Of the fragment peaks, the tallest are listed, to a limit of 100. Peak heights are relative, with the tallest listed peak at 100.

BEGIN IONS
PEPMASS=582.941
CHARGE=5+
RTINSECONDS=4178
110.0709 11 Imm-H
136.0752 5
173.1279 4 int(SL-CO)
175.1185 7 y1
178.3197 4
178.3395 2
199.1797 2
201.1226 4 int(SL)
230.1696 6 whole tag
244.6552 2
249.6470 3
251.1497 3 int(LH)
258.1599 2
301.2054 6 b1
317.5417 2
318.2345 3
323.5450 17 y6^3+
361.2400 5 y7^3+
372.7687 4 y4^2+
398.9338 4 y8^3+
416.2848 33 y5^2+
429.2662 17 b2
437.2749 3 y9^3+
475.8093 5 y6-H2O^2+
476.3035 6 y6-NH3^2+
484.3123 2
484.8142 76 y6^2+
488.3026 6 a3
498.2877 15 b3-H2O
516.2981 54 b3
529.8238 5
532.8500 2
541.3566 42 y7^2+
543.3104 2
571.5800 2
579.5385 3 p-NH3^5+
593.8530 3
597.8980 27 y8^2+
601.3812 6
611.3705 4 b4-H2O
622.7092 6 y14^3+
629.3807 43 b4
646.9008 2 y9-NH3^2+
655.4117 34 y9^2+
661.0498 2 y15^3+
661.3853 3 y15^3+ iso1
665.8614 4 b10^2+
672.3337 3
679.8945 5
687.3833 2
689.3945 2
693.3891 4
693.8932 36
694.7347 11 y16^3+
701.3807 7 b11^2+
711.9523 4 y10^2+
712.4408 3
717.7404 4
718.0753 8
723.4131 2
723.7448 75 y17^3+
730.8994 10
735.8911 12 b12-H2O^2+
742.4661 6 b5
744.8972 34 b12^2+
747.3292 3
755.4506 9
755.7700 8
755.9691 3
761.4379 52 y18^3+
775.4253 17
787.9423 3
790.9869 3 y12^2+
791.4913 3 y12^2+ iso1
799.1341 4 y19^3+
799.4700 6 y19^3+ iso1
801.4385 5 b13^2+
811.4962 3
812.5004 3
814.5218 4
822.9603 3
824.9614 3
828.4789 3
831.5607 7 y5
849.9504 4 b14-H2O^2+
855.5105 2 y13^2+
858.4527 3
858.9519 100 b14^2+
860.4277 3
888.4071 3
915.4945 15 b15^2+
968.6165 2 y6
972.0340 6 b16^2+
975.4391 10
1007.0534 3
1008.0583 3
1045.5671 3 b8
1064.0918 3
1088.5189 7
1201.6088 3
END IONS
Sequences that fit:
1. (+229.16)-AQSLLSTDREASIDILHSIVK(+229.16)R [99%]
Modifications: a TMT 6/10/11-plex tag on the N-terminus and a TMT 6/10/11-plex tag on K21
Formula: C121[13C]8H222N34[15N]2O39
Theoretical neutral mass: 2909.6704 Da
Intensity explained: 78%
Bonds covered: 19 of 21
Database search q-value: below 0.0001
From protein: 26S proteasome non-ATPase regulatory subunit 11 (PSMD11, O00231)
Position in protein: 12-33
Observed mass: 2909.669 Da
Order not shown by the fragments: I19-K21

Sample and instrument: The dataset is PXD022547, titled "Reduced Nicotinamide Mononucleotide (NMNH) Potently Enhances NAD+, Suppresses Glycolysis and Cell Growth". Source species: Homo sapiens. Recorded for this sample: material: cultured cells. The enzyme used for digestion was trypsin. Spectra from Orbitrap Fusion Lumos, fragmentation method HCD.